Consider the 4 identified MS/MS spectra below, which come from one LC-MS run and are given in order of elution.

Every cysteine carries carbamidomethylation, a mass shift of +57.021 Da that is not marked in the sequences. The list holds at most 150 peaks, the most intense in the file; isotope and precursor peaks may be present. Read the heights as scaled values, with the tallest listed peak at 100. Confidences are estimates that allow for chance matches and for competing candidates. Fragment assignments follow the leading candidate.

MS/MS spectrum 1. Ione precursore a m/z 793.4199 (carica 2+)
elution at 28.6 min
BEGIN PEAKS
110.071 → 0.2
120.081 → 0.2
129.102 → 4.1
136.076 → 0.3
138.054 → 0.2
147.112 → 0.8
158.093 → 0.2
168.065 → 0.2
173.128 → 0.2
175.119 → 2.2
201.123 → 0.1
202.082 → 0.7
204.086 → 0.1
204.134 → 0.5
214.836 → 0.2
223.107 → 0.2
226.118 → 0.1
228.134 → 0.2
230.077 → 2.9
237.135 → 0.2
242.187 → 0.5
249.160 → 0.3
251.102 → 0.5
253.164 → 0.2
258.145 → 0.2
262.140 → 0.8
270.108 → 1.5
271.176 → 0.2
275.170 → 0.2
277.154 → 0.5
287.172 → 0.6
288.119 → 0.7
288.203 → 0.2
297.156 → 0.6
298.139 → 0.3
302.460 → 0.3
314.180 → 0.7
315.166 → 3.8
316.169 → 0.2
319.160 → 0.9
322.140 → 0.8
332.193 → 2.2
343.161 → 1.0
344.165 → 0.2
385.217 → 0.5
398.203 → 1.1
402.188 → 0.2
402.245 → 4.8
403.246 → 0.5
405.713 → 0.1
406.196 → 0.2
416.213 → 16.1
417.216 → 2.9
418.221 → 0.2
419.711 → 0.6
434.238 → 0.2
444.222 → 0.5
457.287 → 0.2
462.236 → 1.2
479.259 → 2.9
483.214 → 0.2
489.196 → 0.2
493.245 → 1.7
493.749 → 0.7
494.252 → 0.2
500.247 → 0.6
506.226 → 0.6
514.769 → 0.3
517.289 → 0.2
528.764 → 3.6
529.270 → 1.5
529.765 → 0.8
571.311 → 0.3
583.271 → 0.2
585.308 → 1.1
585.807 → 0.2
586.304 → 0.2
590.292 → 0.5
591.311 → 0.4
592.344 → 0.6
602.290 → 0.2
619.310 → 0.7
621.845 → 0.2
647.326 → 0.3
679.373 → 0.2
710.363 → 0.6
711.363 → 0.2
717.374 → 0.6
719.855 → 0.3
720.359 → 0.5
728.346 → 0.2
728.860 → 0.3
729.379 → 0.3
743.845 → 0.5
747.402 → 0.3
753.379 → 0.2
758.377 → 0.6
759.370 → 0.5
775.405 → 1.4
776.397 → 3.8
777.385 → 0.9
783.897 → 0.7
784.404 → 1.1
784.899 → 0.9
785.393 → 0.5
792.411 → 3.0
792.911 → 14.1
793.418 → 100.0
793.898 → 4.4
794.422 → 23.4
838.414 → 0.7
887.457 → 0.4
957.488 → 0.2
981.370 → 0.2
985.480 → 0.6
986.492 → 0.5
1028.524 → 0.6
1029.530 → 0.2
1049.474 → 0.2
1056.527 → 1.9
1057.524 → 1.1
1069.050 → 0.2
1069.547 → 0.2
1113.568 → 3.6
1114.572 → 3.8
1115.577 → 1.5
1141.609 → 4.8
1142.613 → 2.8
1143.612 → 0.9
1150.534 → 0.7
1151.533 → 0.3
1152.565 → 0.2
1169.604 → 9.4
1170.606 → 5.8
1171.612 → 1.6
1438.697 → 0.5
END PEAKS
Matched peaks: 793.418 is prec++ isotope | 416.213 is y4 | 792.911 is prec++ | 1169.604 is b10 | 1170.606 is b10 isotope | 1141.609 is a10 | 129.102 is y1-H2O | 528.764 is b9++ | 417.216 is y4 isotope | 1142.613 is a10 isotope | 1056.527 is b9 | 493.245 is b8++ | 1171.612 is b10 2nd isotope | 270.108 is int. PGD | 529.270 is b9++ isotope | 398.203 is y4-H2O | 784.404 is prec-H2O++ isotope | 585.308 is b10++ | 1057.524 is b9 isotope | 1143.612 is a10 2nd isotope | 319.160 is y3 | 784.899 is prec-H2O++ 2nd isotope | 262.140 is y2 | 147.112 is y1 | 783.897 is prec-H2O++ | 493.749 is b8++ isotope | 838.414 is b7 | 419.711 is b7++ | 1028.524 is a9 | 985.480 is b8 | 710.363 is b6 | 785.393 is prec-H2O++ 3rd isotope | 986.492 is b8 isotope | 720.359 is b13++ isotope | 1438.697 is b13 | 719.855 is b13++ | 747.402 is y7 | 585.807 is b10++ isotope | 418.221 is y4 2nd isotope | 1029.530 is a9 isotope | 957.488 is a8 | 110.071 is Imm-H | 253.164 is b2-NH3 | 586.304 is b10++ 2nd isotope | 494.252 is b8++ 2nd isotope | 711.363 is b6 isotope | 120.081 is Imm-F
ID: LRESSHQFAIPGDK with an M+1 precursor
Reliability: fairly confident
Other candidates: none close
Explained intensity: 67%
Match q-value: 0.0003

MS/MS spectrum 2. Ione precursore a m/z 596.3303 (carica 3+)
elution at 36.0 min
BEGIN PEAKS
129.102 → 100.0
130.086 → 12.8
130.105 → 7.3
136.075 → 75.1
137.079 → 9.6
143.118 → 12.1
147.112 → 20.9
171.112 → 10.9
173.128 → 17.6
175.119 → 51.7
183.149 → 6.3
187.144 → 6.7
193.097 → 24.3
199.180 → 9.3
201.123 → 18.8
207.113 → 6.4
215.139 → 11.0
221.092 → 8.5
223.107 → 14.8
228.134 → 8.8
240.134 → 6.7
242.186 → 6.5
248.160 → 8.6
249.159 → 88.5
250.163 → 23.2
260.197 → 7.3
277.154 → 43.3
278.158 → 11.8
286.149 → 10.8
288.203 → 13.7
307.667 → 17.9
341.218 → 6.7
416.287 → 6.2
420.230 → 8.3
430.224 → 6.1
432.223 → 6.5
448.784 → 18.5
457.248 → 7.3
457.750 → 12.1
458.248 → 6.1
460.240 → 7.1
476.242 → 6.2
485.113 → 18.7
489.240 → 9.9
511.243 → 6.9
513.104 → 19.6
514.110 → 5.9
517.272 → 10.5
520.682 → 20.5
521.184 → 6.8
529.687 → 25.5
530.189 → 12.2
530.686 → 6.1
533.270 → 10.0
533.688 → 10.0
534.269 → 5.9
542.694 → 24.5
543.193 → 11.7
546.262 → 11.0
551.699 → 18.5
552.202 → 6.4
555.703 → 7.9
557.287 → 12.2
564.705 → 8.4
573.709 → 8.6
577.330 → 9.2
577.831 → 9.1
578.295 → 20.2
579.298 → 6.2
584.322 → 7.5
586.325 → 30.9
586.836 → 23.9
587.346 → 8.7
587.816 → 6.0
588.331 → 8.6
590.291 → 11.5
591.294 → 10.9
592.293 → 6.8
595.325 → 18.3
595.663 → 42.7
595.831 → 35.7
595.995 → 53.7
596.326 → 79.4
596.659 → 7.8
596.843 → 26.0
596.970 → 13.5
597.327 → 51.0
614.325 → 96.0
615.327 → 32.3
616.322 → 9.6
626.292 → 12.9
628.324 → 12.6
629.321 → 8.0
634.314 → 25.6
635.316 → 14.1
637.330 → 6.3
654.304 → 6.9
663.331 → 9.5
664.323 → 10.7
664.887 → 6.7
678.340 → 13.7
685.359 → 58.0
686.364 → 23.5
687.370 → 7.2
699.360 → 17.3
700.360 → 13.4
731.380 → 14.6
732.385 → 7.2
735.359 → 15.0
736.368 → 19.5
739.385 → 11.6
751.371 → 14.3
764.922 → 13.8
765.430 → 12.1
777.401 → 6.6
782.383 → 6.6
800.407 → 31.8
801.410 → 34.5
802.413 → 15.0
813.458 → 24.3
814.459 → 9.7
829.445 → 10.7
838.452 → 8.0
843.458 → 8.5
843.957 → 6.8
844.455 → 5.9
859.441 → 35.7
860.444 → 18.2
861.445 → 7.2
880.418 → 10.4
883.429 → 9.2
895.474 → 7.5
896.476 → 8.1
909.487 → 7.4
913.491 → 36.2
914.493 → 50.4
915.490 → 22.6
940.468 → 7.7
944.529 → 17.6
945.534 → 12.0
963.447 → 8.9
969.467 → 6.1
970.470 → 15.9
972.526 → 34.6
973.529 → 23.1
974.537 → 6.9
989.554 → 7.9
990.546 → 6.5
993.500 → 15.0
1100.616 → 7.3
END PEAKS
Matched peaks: 614.325 is y5 | 596.326 is prec+++ 2nd isotope | 685.359 is y6 | 595.995 is prec+++ isotope | 175.119 is y1 | 595.663 is prec+++ | 859.441 is b7 | 972.526 is b8 | 615.327 is y5 isotope | 586.325 is b10++ | 813.458 is y7 | 686.364 is y6 isotope | 973.529 is b8 isotope | 860.444 is b7 isotope | 307.667 is y5++ | 944.529 is a8 | 731.380 is b6 | 143.118 is a2 | 945.534 is a8 isotope | 171.112 is b2 | 517.272 is y4 | 814.459 is y7 isotope | 577.330 is b10-H2O++ | 577.831 is b10-H2O++ isotope | 843.458 is y14++ | 596.659 is prec+++ 3rd isotope | 584.322 is b5-H2O | 1100.616 is b9 | 732.385 is b6 isotope | 687.370 is y6 2nd isotope | 861.445 is b7 2nd isotope | 974.537 is b8 2nd isotope | 843.957 is y14++ isotope | 430.224 is b7++ | 844.455 is y14++ 2nd isotope
ID: VAQRFEQLKAPLNDR with an M+2 precursor
Reliability: confident
Other candidates: none close
Explained intensity: 31%
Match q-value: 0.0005

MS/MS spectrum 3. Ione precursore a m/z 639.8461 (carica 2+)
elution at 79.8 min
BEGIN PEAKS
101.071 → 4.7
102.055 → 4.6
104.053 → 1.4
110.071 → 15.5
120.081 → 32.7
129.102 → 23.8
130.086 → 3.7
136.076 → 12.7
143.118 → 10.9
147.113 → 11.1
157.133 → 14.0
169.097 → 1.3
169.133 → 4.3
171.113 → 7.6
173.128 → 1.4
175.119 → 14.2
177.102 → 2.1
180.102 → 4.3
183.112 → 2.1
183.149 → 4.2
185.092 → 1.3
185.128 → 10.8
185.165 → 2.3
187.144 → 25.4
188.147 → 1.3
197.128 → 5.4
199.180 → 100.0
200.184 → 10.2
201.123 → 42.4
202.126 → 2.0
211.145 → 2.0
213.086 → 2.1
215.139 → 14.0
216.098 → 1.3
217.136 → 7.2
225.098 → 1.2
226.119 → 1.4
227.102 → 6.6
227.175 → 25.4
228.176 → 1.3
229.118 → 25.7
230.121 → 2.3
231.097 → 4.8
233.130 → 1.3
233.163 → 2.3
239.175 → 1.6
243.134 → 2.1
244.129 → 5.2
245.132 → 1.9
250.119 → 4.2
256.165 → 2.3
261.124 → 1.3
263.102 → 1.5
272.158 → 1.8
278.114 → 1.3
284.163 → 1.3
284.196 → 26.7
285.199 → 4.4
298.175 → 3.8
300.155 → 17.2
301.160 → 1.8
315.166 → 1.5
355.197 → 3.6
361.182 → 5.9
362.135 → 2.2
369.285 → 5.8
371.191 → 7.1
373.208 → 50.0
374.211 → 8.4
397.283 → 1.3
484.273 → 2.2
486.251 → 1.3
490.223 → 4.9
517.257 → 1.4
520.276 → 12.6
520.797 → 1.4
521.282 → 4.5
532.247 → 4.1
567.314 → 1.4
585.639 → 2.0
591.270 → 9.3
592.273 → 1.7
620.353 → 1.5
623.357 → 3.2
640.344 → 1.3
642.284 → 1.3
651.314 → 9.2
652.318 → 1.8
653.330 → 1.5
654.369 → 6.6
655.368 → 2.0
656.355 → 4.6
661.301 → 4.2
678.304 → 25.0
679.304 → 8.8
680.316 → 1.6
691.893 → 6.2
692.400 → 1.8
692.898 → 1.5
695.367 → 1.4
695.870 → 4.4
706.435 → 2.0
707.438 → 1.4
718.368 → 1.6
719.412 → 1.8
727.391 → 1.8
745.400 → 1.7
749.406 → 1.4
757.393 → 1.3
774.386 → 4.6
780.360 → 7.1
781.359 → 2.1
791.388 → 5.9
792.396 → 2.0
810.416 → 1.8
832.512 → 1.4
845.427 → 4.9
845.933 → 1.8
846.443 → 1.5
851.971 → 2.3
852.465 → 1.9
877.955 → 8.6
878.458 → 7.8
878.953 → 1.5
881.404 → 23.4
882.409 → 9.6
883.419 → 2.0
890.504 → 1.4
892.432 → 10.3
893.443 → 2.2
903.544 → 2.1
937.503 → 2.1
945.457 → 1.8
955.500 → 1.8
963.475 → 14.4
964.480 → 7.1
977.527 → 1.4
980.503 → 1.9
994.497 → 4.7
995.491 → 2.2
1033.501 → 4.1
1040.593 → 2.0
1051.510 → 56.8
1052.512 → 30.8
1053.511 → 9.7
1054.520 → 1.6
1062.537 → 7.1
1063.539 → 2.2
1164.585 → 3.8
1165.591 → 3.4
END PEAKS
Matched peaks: 199.180 is a2 | 1051.510 is y9 | 373.208 is y3 | 120.081 is Imm-F | 1052.512 is y9 isotope | 284.196 is b3 | 187.144 is int. LT-CO | 227.175 is b2 | 129.102 is y1-H2O | 881.404 is y7 | 215.139 is int. LT | 520.276 is y4 | 147.113 is y1 | 143.118 is int. IG-CO | 200.184 is a2 isotope | 1053.511 is y9 2nd isotope | 882.409 is y7 isotope | 651.314 is y5 | 374.211 is y3 isotope | 171.113 is int. IG | 780.360 is y6 | 227.102 is int. PE | 369.285 is a4 | 197.128 is int. LT-H2O | 231.097 is int. TE | 994.497 is y8 | 102.055 is Imm-E | 521.282 is y4 isotope | 285.199 is b3 isotope | 1033.501 is y9-H2O | 1164.585 is y10 | 130.086 is y1-NH3 | 355.197 is y3-H2O | 1165.591 is y10 isotope | 362.135 is int. TEM | 213.086 is int. TE-H2O | 781.359 is y6 isotope | 883.419 is y7 2nd isotope | 652.318 is y5 isotope | 272.158 is int. GLT | 1054.520 is y9 3rd isotope | 517.257 is y9-H2O++ | 104.053 is Imm-M | 228.176 is b2 isotope | 397.283 is b4 | 188.147 is int. LT-CO isotope
ID: LIGLTEMFPEK with an M+1 precursor
Reliability: confident
Other candidates: none close
Explained intensity: 56%
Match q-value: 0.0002
From protein: Mitochondrial import receptor subunit TOM22 homolog (100113711, A0A7M7G1J2)

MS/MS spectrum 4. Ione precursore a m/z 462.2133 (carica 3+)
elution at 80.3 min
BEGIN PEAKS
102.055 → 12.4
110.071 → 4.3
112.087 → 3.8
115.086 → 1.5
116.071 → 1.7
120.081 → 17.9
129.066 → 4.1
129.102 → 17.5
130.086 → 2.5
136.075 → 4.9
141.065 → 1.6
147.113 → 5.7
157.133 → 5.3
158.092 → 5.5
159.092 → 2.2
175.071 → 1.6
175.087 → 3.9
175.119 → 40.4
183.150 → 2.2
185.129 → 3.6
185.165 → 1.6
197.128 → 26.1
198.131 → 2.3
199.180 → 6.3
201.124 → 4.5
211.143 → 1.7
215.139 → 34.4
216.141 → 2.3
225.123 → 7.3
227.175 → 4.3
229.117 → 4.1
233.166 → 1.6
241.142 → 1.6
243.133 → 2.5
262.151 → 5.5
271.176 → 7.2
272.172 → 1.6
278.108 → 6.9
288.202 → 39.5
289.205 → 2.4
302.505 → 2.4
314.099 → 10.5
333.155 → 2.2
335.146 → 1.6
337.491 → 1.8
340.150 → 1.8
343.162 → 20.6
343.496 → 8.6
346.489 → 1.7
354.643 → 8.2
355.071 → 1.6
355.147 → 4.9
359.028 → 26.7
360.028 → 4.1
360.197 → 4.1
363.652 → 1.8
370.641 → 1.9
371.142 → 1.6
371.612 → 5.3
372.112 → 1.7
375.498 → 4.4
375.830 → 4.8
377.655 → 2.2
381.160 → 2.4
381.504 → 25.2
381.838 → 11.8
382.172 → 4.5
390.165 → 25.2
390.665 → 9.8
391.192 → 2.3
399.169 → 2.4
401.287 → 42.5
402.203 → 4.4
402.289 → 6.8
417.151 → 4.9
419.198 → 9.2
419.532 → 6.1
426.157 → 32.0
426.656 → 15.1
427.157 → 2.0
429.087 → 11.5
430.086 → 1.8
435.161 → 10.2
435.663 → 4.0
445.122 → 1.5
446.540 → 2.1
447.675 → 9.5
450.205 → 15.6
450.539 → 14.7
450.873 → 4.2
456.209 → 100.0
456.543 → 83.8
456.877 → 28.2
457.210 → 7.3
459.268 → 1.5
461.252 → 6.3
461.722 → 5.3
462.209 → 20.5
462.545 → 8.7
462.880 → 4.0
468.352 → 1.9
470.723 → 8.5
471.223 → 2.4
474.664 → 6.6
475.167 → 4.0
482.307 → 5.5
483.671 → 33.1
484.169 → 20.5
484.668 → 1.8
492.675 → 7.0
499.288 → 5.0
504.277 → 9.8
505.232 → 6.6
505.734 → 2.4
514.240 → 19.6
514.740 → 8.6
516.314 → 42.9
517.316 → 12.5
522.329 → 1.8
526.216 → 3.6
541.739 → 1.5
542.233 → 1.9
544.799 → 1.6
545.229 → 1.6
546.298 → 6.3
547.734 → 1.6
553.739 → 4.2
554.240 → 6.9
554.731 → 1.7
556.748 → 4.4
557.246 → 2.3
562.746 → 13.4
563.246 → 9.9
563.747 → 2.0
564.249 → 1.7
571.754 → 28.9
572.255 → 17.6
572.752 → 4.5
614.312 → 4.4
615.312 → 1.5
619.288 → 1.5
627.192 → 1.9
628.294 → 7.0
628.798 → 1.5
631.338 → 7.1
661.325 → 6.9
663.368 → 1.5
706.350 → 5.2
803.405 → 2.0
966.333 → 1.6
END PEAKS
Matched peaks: 456.209 is prec-H2O+++ | 456.543 is prec-H2O+++ isotope | 516.314 is y4 | 401.287 is y3 | 175.119 is y1 | 288.202 is y2 | 215.139 is a2 | 571.754 is y10++ | 456.877 is prec-H2O+++ 2nd isotope | 381.504 is y10+++ | 343.162 is y9+++ | 514.240 is y9++ | 572.255 is y10++ isotope | 562.746 is y10-H2O++ | 517.316 is y4 isotope | 102.055 is a1 | 381.838 is y10+++ isotope | 563.246 is y10-H2O++ isotope | 419.198 is y11+++ | 343.496 is y9+++ isotope | 514.740 is y9++ isotope | 470.723 is y8++ | 225.123 is b2-H2O | 457.210 is prec-H2O+++ 3rd isotope | 271.176 is y2-NH3 | 628.294 is y11++ | 402.289 is y3 isotope | 505.232 is y9-H2O++ | 199.180 is int. IL-CO | 419.532 is y11+++ isotope | 158.092 is y1-NH3 | 157.133 is int. AL-CO | 499.288 is y4-NH3 | 382.172 is y10+++ 2nd isotope | 572.752 is y10++ 2nd isotope | 201.124 is int. LD-CO | 227.175 is int. IL | 229.117 is int. LD | 112.087 is Imm-R-NH3 | 185.129 is int. AL | 243.133 is b2 | 471.223 is y8++ isotope | 505.734 is y9-H2O++ isotope | 289.205 is y2 isotope | 216.141 is a2 isotope | 563.747 is y10-H2O++ 2nd isotope | 340.150 is b3-H2O | 564.249 is y10-H2O++ 3rd isotope | 335.146 is y5++ | 175.071 is int. SS | 966.333 is b9-H2O | 628.798 is y11++ isotope | 619.288 is y11-H2O++
ID: ELDSSALDDILR, carrying a calcium ion in place of two protons (+37.947 Da) at an undetermined site
Reliability: fairly confident
Other candidates: none close

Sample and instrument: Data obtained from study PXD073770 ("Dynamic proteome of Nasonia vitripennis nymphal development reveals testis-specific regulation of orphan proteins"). This one is from Nasonia vitripennis. Digested with trypsin. The experiment used Q Exactive HF as its mass spectrometer.